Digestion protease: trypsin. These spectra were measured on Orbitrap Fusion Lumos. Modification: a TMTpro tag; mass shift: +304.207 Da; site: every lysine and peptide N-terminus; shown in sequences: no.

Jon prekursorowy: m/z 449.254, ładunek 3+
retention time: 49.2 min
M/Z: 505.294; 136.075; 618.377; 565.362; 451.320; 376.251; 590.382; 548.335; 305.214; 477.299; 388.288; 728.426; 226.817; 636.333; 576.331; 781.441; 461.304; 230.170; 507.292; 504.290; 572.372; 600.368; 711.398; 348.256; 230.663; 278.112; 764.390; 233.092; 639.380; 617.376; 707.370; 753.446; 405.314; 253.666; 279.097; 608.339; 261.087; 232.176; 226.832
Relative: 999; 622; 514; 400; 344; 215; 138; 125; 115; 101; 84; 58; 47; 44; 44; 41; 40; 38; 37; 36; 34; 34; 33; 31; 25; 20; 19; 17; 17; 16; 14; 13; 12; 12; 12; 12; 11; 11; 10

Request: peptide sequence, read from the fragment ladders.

The precursor ion at m/z 449.254 carries charge 3+, so its neutral mass is 1344.740 Da.

b series, read from the N-terminus, starting from a proton (1.007):
b1 376.251: +375.244 = A with the terminal +304.21
b2 507.292: +131.041 = M
b3 636.333: +129.041 = E
b4 707.370: +71.037 = A
b5 764.390: +57.020 = G
From the final b ion to the whole peptide (MH+ minus water): 563.35 = a gap that may be K(+304.21) + M (this step gives no order)

What the steps support is AMEAG(563.35 Da); they leave the rest open.

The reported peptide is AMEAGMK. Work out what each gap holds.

MK(+304.21) weighs 563.343, for the gap of 563.35.
Total: 1344.739 Da calculated, 1344.740 Da from the precursor.

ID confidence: 0.99
Peak identities: 451.320 [y1], 376.251 [b1], 305.214 [tag ion], 636.333 [b3], 507.292 [b2], 348.256 [a1], 764.390 [b5], 639.380 [y3], 707.370 [b4], 608.339 [a3]